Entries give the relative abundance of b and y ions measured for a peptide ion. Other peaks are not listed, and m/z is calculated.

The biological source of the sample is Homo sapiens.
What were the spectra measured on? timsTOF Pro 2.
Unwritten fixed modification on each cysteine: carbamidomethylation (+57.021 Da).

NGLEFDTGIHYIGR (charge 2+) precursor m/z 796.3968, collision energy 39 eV
232.140; 0.163 y2
285.156; 0.384 b3
345.224; 0.326 y3
414.198; 0.268 b4
508.288; 0.458 y4
645.347; 1.000 y5
676.294; 0.053 b6
758.431; 0.079 y6
777.341; 0.058 b7
815.452; 0.295 y7
834.363; 0.121 b8
916.500; 0.079 y8
1031.527; 0.189 y9
1084.506; 0.111 b10
1178.595; 0.263 y10
1247.569; 0.237 b11
1307.638; 0.168 y11
1360.653; 0.116 b12
1417.675; 0.058 b13

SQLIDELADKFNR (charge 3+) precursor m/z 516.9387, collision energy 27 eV
289.162; 0.190 y2
436.230; 1.000 y3
496.762; 0.380 y8^2
554.275; 0.413 y9^2
564.325; 0.083 y4
610.817; 0.289 y10^2
667.359; 0.463 y11^2
679.352; 0.207 y5
750.389; 0.182 y6
863.473; 0.207 y7
992.516; 0.091 y8
1107.543; 0.264 y9
1220.627; 0.190 y10

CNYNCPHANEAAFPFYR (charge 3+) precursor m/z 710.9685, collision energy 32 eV
275.081; 0.374 b2
291.655; 0.492 y4^2
338.182; 0.278 y2
365.190; 0.620 y5^2
438.144; 0.278 b3
473.668; 0.251 b7^2
485.251; 0.235 y3
509.187; 0.139 b8^2
552.187; 0.428 b4
566.208; 0.444 b9^2
582.303; 1.000 y4
630.730; 0.193 b10^2
661.817; 0.385 y11^2
666.248; 0.337 b11^2
710.344; 0.556 y12^2
712.218; 0.053 b5
729.372; 0.246 y5
790.359; 0.326 y13^2
800.409; 0.123 y6
847.381; 0.118 y14^2
871.446; 0.214 y7
928.912; 0.300 y15^2
978.893; 0.310 b16^2
985.934; 0.235 y16^2
1000.489; 0.342 y8
1114.532; 0.348 y9
1131.409; 0.235 b9
1185.569; 0.289 y10
1322.628; 0.208 y11
1419.680; 0.059 y12
1579.711; 0.123 y13